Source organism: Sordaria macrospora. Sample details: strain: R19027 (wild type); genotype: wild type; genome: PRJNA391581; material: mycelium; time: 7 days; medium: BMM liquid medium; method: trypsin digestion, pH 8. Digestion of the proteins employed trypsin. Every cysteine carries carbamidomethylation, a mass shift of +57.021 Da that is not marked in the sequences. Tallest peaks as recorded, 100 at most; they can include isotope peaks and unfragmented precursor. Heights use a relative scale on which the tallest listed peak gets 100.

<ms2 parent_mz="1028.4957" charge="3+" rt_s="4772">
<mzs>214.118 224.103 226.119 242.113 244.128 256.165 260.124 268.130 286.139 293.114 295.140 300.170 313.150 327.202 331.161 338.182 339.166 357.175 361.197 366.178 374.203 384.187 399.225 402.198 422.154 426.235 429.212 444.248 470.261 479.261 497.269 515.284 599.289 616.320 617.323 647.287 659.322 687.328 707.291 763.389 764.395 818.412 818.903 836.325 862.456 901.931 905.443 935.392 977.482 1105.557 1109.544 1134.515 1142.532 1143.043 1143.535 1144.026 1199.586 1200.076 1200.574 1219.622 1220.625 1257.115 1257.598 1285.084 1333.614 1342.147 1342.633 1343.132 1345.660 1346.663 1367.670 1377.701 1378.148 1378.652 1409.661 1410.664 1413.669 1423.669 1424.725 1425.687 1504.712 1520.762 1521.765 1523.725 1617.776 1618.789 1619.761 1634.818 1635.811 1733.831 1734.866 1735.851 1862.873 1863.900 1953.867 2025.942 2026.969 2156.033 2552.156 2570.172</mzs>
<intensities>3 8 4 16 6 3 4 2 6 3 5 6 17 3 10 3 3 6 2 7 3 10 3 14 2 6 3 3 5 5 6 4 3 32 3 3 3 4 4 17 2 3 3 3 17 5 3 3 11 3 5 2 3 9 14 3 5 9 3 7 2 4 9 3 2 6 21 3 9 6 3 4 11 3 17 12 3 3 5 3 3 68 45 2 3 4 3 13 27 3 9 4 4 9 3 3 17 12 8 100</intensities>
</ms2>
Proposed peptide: ASTAALGDIEEYEVNPGFNKDVFPGTWR (99%)
Monoisotopic mass: 3082.4672 Da
Precursor error: -0.6 ppm
Protein match: Protein kinase domain-containing protein (SMACR_00538, A0A8S8ZXC2)
Peak assignments: y13 at 1520.762, y13 13C at 1521.765, y5 at 616.320, y6 at 763.389, y7 at 862.456, b4-18 at 313.150, b3-18 at 242.113, b5 at 402.198, y14 at 1634.818, y8 at 977.482, b5-18 at 384.187, b4 at 331.161, y22-17 at 2552.156, y10 at 1219.622, int(LGD) at 286.139, b6-18 at 497.269, int(ALGD) at 357.175, int(TAA) at 244.128, y14-17 13C at 1618.789, b3 at 260.124, int(TAA-18) at 226.119, b6 at 515.284, b8 at 687.328, a5 at 374.203, int(LGDI) at 399.225, y5-17 at 599.289, y22(2+) at 1285.084, y5 13C at 617.323, int(AAL) at 256.165, y19(2+) at 1142.532, y14-17 at 1617.776, y10 13C at 1220.625, y2 at 361.197, int(EEY) at 422.154, y6 13C at 764.395
Further peaks fit a co-eluting peptide: LWEAM(+15.99)PAEEFIQM(+15.99)VSDK (2+), giving b2 at 300.170, b3 at 429.212, b5 at 647.287, b11 at 1333.614, y12 at 1409.661